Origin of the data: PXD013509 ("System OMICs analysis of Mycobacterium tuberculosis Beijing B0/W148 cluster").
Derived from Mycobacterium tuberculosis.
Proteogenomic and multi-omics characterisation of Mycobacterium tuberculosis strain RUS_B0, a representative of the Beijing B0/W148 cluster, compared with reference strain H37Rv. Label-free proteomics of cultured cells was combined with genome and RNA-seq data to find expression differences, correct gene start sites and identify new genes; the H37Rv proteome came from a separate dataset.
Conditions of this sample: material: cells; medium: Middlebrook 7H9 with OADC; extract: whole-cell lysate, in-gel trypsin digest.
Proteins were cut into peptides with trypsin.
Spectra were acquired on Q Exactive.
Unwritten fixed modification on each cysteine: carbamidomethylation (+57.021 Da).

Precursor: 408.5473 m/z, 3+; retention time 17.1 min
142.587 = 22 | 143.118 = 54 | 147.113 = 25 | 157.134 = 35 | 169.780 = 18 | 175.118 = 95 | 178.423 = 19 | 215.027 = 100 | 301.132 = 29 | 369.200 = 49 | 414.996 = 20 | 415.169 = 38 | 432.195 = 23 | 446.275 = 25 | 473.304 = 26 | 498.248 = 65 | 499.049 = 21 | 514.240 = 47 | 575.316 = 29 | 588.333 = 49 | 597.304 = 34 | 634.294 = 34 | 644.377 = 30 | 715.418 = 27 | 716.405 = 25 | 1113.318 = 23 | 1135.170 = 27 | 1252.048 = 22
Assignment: YHNVLVEGHR
Posterior probability: 0.99
Mods: none; Molecular formula: C54H82N18O15; Precursor error: -0.5 ppm; Share of listed intensity explained: 35%; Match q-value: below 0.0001
Peak identities: 175.118: y1+ | 301.132: b2+ | 369.200: y3+ | 415.169: b3+ | 498.248: y4+ | 514.240: b4+ | 597.304: y5+